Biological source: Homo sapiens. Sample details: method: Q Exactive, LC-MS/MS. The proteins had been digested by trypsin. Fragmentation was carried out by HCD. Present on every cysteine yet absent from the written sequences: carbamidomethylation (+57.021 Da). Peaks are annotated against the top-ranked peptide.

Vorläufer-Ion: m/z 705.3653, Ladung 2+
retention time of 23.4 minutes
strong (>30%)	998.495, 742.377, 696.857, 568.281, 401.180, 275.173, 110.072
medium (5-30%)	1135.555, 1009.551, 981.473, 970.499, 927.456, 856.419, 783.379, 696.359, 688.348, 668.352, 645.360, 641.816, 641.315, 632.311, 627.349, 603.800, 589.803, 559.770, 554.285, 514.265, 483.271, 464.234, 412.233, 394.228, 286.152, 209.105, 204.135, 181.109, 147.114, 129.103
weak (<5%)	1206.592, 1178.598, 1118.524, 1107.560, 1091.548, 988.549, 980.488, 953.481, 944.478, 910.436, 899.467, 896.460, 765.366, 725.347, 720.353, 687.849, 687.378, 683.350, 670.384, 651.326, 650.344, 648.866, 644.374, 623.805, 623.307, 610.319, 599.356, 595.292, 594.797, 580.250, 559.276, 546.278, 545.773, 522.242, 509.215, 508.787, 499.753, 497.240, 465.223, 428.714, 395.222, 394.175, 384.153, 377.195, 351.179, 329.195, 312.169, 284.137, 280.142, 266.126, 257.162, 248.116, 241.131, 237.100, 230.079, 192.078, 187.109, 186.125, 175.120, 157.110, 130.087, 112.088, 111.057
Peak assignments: 147.114: y_1, 204.135: y_2, 275.173: y_3, 412.233: y_4, 483.271: y_5, 668.352: y_7, 783.379: y_8, 896.460: y_9, 1009.551: y_10, 286.152: b_2, 401.180: b_3, 514.265: b_4, 627.349: b_5, 742.377: b_6, 856.419: b_7, 428.714: b_7^2+, 927.456: b_8, 464.234: b_8^2+, 998.495: b_9, 499.753: b_9^2+, 1135.555: b_10, 568.281: b_10^2+, 1206.592: b_11, 603.800: b_11^2+, 632.311: b_12^2+, 129.103: y_1-H2O, 130.087: y_1-NH3, 186.125: y_2-H2O, 187.109: y_2-NH3, 257.162: y_3-H2O, 651.326: y_7-NH3, 384.153: b_3-NH3, 497.240: b_4-NH3, 610.319: b_5-NH3, 725.347: b_6-NH3, 910.436: b_8-NH3, 980.488: b_9-H2O, 981.473: b_9-NH3, 1118.524: b_10-NH3, 559.276: b_10-H2O^2+, 559.770: b_10-NH3^2+, 594.797: b_11-H2O^2+, 595.292: b_11-NH3^2+, 623.307: b_12-H2O^2+, 599.356: a_5, 899.467: a_8, 970.499: a_9, 1107.560: a_10, 1178.598: a_11, 696.359: precursor-H2O^2+, 696.857: precursor-NH3^2+, 181.109: internal AH-CO, 209.105: internal AH, 230.079: internal N[Deamidated]N, 266.126: internal HAG, 280.142: internal AAH, 351.179: internal AAHA, 110.072: H immonium, 112.088: R-NH3 immonium
Possible identities: {"REDLLN[Deamidated]NAAHAGK": "99%"}
PTMs: deamidation on N6
From protein: 4-aminobutyrate aminotransferase, mitochondrial (ABAT, P80404)
Protein positions: 401-413
Organism: Homo sapiens
Observed mass: 1408.716 Da
Residues whose order the peaks leave open: R1-E2